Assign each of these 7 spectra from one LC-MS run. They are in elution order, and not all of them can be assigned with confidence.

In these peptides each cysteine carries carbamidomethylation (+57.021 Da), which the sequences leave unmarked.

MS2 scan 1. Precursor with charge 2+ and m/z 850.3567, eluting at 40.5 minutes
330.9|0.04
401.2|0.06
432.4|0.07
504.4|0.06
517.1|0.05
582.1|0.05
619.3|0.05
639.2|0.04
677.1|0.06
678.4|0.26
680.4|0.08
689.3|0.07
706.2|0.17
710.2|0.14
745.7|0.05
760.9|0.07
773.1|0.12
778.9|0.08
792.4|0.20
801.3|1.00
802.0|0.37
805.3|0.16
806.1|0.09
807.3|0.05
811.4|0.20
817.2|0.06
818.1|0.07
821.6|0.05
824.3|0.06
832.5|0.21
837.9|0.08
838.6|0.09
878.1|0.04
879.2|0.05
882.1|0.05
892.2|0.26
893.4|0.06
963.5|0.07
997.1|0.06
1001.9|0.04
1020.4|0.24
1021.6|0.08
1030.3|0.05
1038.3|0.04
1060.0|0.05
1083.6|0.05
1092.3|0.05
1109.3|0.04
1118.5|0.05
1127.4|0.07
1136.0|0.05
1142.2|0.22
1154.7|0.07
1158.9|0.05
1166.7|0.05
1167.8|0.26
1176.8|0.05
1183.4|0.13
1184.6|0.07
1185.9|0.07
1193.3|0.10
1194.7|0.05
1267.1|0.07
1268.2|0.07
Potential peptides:
1) YS[+79.9663]SVYGASVSDEDLK: leaning, 75%
2) YSS[+79.9663]VYGASVSDEDLK: doubtful, 25%
Species: Mus musculus
Ions assigned, taking the likeliest candidate: 330.9 [b2], 504.4 [y4], 517.1 [b4], 582.1 [b5-H3PO4], 619.3 [y5], 639.2 [b6-H3PO4], 689.3 [y6-NH3], 706.2 [y6], 710.2 [b7-H3PO4], 801.3 [precursor-H3PO4++], 805.3 [y7], 892.2 [y8], 893.4 [y8 isotope], 963.5 [y9], 1020.4 [y10], 1021.6 [y10 isotope], 1183.4 [y11]

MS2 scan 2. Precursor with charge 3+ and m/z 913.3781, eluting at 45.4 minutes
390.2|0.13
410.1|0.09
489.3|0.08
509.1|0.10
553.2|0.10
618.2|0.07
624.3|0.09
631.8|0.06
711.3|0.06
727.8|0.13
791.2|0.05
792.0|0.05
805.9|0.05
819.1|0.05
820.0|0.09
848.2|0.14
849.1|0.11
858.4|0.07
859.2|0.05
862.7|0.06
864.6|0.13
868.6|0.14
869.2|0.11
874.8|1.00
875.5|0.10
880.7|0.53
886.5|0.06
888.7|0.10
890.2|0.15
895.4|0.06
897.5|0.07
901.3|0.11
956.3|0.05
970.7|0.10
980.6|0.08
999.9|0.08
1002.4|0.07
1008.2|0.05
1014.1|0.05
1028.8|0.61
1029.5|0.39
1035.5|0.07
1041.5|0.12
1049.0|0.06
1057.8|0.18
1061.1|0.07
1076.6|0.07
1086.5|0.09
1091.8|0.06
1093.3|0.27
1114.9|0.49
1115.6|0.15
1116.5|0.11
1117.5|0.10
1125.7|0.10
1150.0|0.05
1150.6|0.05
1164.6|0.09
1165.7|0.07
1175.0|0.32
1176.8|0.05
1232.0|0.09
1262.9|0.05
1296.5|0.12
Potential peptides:
1) LAALALASSENSS[+79.9663]T[+79.9663]PEECEEVNEK: tentative, 45%
2) LAALALASSENS[+79.9663]ST[+79.9663]PEECEEVNEK: doubtful, 35%
3) LAALALASSENS[+79.9663]S[+79.9663]TPEECEEVNEK: doubtful, 15%
Species: Mus musculus
Ions assigned, taking the likeliest candidate: 390.2 [y3], 489.3 [y4], 553.2 [b6], 618.2 [y5], 624.3 [b7], 631.8 [y10++], 711.3 [b8], 805.9 [y12++], 880.7 [precursor-H3PO4+++], 970.7 [y15++], 1041.5 [b11], 1049.0 [y17-H2O++], 1057.8 [y17++], 1061.1 [b19++], 1076.6 [b20-H3PO4++], 1093.3 [y18++], 1125.7 [b20++], 1150.0 [y19++], 1175.0 [b21++], 1232.0 [b22++], 1296.5 [b23++]

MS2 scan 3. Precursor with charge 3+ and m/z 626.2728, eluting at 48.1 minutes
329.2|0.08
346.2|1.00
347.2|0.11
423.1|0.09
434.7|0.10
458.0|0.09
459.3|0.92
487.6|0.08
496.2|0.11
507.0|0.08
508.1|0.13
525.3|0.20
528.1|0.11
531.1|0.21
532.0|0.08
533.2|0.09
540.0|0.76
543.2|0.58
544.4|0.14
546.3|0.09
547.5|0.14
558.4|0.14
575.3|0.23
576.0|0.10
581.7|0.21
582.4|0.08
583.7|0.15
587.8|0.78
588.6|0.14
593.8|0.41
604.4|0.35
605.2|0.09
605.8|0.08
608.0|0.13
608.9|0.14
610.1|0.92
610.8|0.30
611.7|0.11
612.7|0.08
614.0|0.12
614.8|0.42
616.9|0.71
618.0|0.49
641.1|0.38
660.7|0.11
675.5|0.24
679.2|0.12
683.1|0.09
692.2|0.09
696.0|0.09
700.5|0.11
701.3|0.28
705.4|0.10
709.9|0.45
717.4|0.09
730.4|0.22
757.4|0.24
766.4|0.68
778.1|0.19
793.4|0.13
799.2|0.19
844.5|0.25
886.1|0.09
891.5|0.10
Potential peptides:
1) SSS[+79.9663]DALSASFNGDVLGNR: doubtful, 35%
2) SS[+79.9663]SDALSASFNGDVLGNR: doubtful, 35%
3) S[+79.9663]SSDALSASFNGDVLGNR: doubtful, 25%
Species: Mus musculus
Ions assigned, taking the likeliest candidate: 329.2 [y3-NH3], 346.2 [y3], 459.3 [y4], 496.2 [y9++], 525.3 [b11-H3PO4++], 528.1 [b5], 540.0 [y10++], 543.2 [b6-H3PO4], 544.4 [b6-H3PO4 isotope], 558.4 [y5], 575.3 [y11++], 593.8 [precursor-H3PO4+++], 641.1 [b6], 675.5 [y13++], 701.3 [b8-H3PO4], 709.9 [b14++], 717.4 [b15-H3PO4++], 730.4 [y7], 766.4 [b15++], 799.2 [b8], 844.5 [y8]

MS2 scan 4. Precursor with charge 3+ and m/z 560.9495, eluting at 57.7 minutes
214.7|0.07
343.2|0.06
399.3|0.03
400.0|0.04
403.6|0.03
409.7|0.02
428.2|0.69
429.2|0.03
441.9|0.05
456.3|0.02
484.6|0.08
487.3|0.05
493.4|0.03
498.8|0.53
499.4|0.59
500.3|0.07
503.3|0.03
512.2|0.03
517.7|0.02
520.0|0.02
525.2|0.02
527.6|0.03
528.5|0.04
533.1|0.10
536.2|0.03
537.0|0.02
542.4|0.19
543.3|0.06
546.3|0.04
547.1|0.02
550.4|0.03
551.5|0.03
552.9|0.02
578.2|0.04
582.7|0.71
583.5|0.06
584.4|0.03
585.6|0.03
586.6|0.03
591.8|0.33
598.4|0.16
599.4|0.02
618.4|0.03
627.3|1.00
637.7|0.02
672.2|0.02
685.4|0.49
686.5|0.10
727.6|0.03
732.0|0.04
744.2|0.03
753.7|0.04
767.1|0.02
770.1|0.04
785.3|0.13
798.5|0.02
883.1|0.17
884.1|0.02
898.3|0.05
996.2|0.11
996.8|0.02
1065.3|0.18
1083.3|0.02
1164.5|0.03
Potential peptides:
1) S[+79.9663]LSELCLISVAPGVR: leaning, 75%
2) SLS[+79.9663]ELCLISVAPGVR: doubtful, 25%
Species: Mus musculus
Ions assigned, taking the likeliest candidate: 214.7 [y4++], 343.2 [y7++], 399.3 [b4-H3PO4], 400.0 [y8++], 428.2 [y4], 429.2 [y4 isotope], 493.4 [b9-H3PO4++], 498.8 [b8++], 499.4 [y5], 500.3 [y5 isotope], 512.2 [b5-H3PO4], 533.1 [b9-H2O++], 542.4 [b9++], 578.2 [b11-H3PO4++], 582.7 [b10-H2O++], 591.8 [b10++], 598.4 [y6], 599.4 [y6 isotope], 627.3 [b11++], 685.4 [y7], 686.5 [y7 isotope], 785.3 [b7-H3PO4], 798.5 [y8], 883.1 [b7], 884.1 [b7 isotope], 898.3 [b8-H3PO4], 996.2 [b8], 1164.5 [b10-H2O]

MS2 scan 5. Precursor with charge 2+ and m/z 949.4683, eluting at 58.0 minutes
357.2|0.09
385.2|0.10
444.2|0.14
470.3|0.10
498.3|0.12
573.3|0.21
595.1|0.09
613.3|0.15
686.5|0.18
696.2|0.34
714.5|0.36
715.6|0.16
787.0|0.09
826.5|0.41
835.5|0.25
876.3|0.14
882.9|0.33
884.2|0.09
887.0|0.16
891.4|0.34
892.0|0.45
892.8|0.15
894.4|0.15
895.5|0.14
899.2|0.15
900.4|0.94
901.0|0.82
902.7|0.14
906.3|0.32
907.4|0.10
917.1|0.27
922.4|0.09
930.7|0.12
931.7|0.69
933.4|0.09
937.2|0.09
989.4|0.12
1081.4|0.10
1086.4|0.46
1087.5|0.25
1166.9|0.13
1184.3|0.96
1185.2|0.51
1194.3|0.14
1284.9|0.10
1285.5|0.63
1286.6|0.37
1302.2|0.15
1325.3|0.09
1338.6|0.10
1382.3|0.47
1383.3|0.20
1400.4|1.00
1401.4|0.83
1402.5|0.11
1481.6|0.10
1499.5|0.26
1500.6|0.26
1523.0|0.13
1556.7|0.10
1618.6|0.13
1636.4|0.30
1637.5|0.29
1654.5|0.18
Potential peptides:
1) LDGLVDTPT[+79.9663]GYIESLPK: fairly confident, 90%
Precursor error: +5.2 ppm
Share of listed intensity explained: 57%
Species: Mus musculus
Ions assigned: 357.2 [y3], 444.2 [y4], 470.3 [a5], 498.3 [b5], 573.3 [y5], 595.1 [b6-H2O], 613.3 [b6], 686.5 [y6], 696.2 [b7-H2O], 714.5 [b7], 715.6 [b7 isotope], 835.5 [y15++], 894.4 [b9-H3PO4], 900.4 [precursor-H3PO4++], 906.3 [y8], 907.4 [y8 isotope], 989.4 [y9-H3PO4], 1086.4 [y10-H3PO4], 1184.3 [y10], 1185.2 [y10 isotope], 1194.3 [b11-H2O], 1285.5 [y11], 1286.6 [y11 isotope], 1325.3 [b12], 1400.4 [y12], 1401.4 [y12 isotope], 1481.6 [y13-H2O], 1499.5 [y13], 1500.6 [y13 isotope], 1556.7 [b15-H3PO4], 1654.5 [b15]

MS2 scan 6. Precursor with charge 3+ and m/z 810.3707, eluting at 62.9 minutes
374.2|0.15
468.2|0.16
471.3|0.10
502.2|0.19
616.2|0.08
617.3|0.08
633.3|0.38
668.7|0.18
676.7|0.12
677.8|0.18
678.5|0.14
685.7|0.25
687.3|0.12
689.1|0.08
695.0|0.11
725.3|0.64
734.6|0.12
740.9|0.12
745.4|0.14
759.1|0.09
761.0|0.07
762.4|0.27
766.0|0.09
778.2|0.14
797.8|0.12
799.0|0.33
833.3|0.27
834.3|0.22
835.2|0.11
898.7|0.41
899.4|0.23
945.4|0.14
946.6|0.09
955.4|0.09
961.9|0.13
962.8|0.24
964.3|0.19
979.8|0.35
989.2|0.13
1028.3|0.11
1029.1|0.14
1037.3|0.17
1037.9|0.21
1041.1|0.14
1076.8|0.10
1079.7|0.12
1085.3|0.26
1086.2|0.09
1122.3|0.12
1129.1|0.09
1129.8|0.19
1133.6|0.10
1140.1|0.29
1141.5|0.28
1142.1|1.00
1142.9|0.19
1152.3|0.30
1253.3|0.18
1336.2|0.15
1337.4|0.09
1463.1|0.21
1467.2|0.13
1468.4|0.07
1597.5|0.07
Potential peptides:
1) AGGDSTPPDY[+79.9663]VLTLEAEMQNLK: leaning, 80%
2) AGGDST[+79.9663]PPDYVLTLEAEMQNLK: doubtful, 10%
3) AGGDS[+79.9663]TPPDYVLTLEAEMQNLK: doubtful, 5%
Species: Mus musculus
Ions assigned, taking the likeliest candidate: 374.2 [y3], 502.2 [y4], 616.2 [y5-NH3], 633.3 [y5], 668.7 [b13-H2O++], 677.8 [b13++], 695.0 [y12++], 725.3 [b14-H2O++], 734.6 [b14++], 745.4 [y6-NH3], 762.4 [y6], 799.0 [b15++], 833.3 [y7], 898.7 [b17++], 945.4 [y8-NH3], 955.4 [b18-H2O++], 964.3 [b18++], 1028.3 [b19++], 1041.1 [b10], 1085.3 [b20++], 1122.3 [y19++ or b11-H2O], 1142.1 [b21++], 1253.3 [b12]

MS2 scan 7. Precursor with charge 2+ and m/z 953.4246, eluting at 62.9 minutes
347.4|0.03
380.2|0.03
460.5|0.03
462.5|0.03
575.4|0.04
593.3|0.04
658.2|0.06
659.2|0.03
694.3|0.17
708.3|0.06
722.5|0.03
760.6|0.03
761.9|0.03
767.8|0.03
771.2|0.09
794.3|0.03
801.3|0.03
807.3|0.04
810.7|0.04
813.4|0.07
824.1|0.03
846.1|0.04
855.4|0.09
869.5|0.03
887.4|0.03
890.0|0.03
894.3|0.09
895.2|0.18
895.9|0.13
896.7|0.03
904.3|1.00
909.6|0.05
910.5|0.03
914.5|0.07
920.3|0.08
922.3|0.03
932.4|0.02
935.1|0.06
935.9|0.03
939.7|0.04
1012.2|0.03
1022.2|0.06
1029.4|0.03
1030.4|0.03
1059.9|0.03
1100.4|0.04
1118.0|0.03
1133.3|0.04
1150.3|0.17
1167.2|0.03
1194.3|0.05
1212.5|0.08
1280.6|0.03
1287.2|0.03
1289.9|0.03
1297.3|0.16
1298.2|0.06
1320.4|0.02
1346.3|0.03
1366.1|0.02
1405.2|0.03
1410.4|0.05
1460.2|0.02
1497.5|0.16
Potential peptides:
1) S[+79.9663]LQSLFQQWDMSVEK: confident, 98%
Precursor error: -1.7 ppm
Share of listed intensity explained: 46%
Species: Mus musculus
Ions assigned: 658.2 [b6-H3PO4], 659.2 [b6-H3PO4 isotope], 894.3 [y7], 904.3 [precursor-H3PO4++], 1012.2 [b8], 1022.2 [y8], 1100.4 [b9-H3PO4], 1133.3 [y9-NH3], 1150.3 [y9], 1297.3 [y10], 1298.2 [y10 isotope], 1346.3 [b11-H3PO4], 1410.4 [y11], 1497.5 [y12]

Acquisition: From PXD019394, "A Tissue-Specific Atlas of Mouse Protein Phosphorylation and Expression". Organism(s): Mus musculus. The sample: run type: fraction series; material: testis; extract: phosphopeptides, SCX-IMAC enrichment; fraction: 3. Protein digestion was performed with trypsin. Fragment spectra were generated by CID and measured on LTQ Orbitrap. Fragments were measured at unit resolution, so match them within 0.5 m/z.